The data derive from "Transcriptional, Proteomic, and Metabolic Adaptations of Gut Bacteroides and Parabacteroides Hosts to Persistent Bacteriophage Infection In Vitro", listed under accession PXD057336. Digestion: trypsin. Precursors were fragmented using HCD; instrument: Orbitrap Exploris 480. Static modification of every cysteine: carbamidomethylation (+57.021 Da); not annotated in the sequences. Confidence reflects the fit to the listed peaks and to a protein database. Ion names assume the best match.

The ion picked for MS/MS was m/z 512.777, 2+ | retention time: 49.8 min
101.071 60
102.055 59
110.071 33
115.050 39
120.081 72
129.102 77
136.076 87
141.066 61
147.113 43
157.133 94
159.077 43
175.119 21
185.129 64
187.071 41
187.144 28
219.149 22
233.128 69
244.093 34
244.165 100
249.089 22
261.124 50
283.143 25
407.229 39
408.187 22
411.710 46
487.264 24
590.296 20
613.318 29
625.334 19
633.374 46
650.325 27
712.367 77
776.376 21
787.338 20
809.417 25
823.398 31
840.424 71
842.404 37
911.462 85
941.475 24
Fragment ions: {"147.113": "y1", "244.165": "y2", "407.229": "y3", "625.334": "y5", "712.367": "y6", "840.424": "y7", "911.462": "y8", "185.129": "b2", "129.102": "y1-H2O", "823.398": "y7-NH3", "411.710": "y7-H2O 2+", "157.133": "a2", "141.066": "SA-H2O internal", "159.077": "SA internal", "233.128": "YP-CO internal", "261.124": "YP internal", "101.071": "Q immonium", "120.081": "F immonium", "136.076": "Y immonium"}
Call: IAQSAFYPK, probability 99%
Mods: none
Chemical formula: C49H73N11O13
Bond coverage: 7 of 8
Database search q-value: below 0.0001
Neutral mass: 1023.539 Da